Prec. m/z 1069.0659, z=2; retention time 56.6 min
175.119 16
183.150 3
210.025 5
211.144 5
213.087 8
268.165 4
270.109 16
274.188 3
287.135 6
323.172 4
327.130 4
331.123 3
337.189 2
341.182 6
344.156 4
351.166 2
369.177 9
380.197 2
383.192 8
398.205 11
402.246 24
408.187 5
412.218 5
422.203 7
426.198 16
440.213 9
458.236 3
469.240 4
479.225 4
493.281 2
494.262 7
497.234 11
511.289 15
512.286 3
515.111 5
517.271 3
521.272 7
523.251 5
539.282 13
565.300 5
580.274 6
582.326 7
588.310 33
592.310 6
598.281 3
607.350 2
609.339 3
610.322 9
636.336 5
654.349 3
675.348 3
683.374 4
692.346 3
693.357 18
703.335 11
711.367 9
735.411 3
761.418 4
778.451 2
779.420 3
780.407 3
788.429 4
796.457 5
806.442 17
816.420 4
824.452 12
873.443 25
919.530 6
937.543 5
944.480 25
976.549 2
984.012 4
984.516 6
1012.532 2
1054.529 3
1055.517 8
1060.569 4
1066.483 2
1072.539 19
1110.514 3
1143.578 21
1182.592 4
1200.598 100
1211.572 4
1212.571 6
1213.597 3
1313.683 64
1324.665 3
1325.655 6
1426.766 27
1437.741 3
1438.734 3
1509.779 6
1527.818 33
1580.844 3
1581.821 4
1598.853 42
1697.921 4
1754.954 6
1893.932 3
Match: IGPDGVATLLGAQAGLDADQVR, probability 99%
Formula: C91H153N27O32
Monoisotopic mass: 2136.1175 Da
Bond coverage: 21 of 21
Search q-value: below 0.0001
Protein match: Histidine--tRNA ligase (hisS, Q0RDU0)
Position in protein: 202-223
Measured neutral mass: 2136.117 Da
Interpreted peaks:
1200.60 → y12
1313.68 → y13
1598.85 → y16
588.31 → y5
1527.82 → y15
1426.77 → y14
944.48 → y9
873.44 → y8
402.25 → y3
1143.58 → y11
1072.54 → y10
693.36 → b8-H2O
806.44 → b9-H2O
270.11 → internal GPD
175.12 → y1
511.29 → a6
539.28 → b6
824.45 → b9
703.34 → y6
440.21 → b5
369.18 → internal PDGV
711.37 → b8
610.32 → b7
383.19 → b4
1055.52 → y10-NH3
213.09 → internal PD
422.20 → b5-H2O
582.33 → a7
521.27 → b6-H2O
1754.95 → y18
592.31 → b7-H2O
919.53 → b10-H2O
984.52 → y20^2+ isotope
412.22 → a5
937.54 → b10
796.46 → a9
1182.59 → y12-H2O
327.13 → internal GPDG
1697.92 → y17
816.42 → y7
984.01 → y20^2+
1581.82 → y16-NH3
683.37 → a8
268.17 → b3
1580.84 → y16-H2O
517.27 → y4
1054.53 → y10-H2O
274.19 → y2
976.55 → b11-H2O
1012.53 → y21^2+

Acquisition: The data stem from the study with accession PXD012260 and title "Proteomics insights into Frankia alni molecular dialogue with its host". The sample comes from Frankia alni ACN14a. Sample details: strain: ACN14a. Proteolysis was carried out with trypsin. Instrument = Q Exactive.